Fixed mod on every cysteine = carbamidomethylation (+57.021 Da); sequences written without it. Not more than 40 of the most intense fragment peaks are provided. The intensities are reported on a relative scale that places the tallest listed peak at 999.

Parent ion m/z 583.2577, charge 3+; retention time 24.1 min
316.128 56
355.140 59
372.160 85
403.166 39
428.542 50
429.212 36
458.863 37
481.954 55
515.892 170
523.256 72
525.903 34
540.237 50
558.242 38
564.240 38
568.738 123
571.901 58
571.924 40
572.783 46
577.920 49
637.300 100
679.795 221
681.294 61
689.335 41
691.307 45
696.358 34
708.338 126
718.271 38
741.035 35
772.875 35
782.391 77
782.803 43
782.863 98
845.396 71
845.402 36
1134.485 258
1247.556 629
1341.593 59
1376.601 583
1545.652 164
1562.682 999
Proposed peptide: GQWEICEHANYQGR (0.99)
Modified residues: only the fixed ones
Formula: C74H106N24O24S
Mass error: -1.1 ppm
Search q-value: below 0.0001
Peak assignments: 316.13 internal WE, 355.14 b3-NH3, 372.16 b3, 403.17 internal EIC, 429.21 internal WEI, 523.26 y4, 637.30 y5, 679.80 y11-H2O++, 691.31 y6-NH3, 708.34 y6, 845.40 y7, 1134.49 y9, 1247.56 y10, 1376.60 y11, 1545.65 y12-NH3, 1562.68 y12

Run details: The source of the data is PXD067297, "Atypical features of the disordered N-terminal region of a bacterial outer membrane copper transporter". Derived from Caulobacter vibrioides NA1000. Protease: trypsin. Spectra were acquired on timsTOF Pro.